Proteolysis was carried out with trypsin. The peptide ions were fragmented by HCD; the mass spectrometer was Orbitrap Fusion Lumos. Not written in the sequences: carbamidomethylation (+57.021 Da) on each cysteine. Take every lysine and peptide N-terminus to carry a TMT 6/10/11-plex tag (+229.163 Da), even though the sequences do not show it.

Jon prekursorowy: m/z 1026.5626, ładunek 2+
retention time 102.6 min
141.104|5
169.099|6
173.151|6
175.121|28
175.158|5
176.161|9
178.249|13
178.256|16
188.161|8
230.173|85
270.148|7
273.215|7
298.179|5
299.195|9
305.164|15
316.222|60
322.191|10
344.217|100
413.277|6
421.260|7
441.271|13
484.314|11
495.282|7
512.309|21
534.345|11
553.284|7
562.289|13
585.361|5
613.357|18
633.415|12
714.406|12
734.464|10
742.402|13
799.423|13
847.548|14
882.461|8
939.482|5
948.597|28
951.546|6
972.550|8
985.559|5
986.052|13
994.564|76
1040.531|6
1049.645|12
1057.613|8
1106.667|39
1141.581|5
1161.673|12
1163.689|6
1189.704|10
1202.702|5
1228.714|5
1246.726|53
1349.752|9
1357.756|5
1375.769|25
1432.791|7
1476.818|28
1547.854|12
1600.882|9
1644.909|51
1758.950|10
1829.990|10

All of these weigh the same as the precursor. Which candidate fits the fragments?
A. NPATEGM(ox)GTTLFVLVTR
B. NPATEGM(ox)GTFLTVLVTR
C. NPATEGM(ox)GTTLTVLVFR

C. Matches (b and y ions) = 12 for A, 10 for B and 16 for C.

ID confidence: almost certain
Peak identities:
- b1, 344.217
- cleaved tag, 230.173
- p-64^2, 994.564
- a1, 316.222
- y12-64, 1246.726
- y16-64, 1644.909
- y10, 1106.667
- y1, 175.121
- y8, 948.597
- y14-64, 1476.818
- y13-64, 1375.769
- b3, 512.309
- b4, 613.357
- y2-17, 305.164
- y7, 847.548
- b2, 441.271
- b5, 742.402
- b6, 799.423
- y5, 633.415
- y15-64, 1547.854
- y9, 1049.645
- a5, 714.406
- a3, 484.314
- y4, 534.345
- y11-64, 1189.704
- y2, 322.191
- y6, 734.464
- b7-64, 882.461
- internal PAT, 270.148
- y3, 421.260
- b3-17, 495.282
- internal PA, 169.099
- a2, 413.277
- b9-64, 1040.531
- b8-64, 939.482
- internal PA-28, 141.104
- b10-64, 1141.581
- a4, 585.361